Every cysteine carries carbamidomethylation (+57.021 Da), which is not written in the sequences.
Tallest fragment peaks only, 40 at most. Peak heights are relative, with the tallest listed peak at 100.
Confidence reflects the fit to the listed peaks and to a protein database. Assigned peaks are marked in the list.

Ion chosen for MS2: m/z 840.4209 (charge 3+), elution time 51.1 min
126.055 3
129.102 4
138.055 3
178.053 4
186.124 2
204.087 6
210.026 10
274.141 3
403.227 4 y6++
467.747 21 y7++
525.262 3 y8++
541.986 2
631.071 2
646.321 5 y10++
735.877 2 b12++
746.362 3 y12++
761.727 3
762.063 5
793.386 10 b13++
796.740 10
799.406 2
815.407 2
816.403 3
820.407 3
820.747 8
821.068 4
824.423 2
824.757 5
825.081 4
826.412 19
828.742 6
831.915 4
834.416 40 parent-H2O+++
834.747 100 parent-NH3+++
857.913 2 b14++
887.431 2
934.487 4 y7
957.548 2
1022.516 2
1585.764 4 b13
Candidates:
  VRQVREMEAELEDERKQRSM | 90%
Modifications: none; Molecular formula: C101H175N35O36S2; Theoretical neutral mass: 2518.2380 Da; Precursor mass error: +1.1 ppm; Source protein: Myosin-9 (MYH9, P35579); Location: 1588-1607; Protein's organism: Homo sapiens; Observed mass: 2518.241 Da; Peptide ends: one end was not made by the enzyme; Order not fixed by the main ion series: V1-E8, A9-E10, L11-E12, R15-M20

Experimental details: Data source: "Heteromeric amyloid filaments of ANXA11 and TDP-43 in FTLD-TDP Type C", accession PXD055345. The sample derives from Homo sapiens. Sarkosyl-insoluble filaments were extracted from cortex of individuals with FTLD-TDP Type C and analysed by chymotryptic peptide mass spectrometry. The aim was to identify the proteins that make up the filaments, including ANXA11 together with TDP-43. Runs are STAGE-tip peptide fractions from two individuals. Sample details: material: prefrontal cortex, sarkosyl-insoluble filament extract; clinical group: FTLD-TDP type C; extract: sarkosyl-insoluble, chymotrypsin digest; fraction: 3. Proteins were cut into peptides with chymotrypsin. The instrument was Q Exactive Plus, and the fragmentation method was HCD.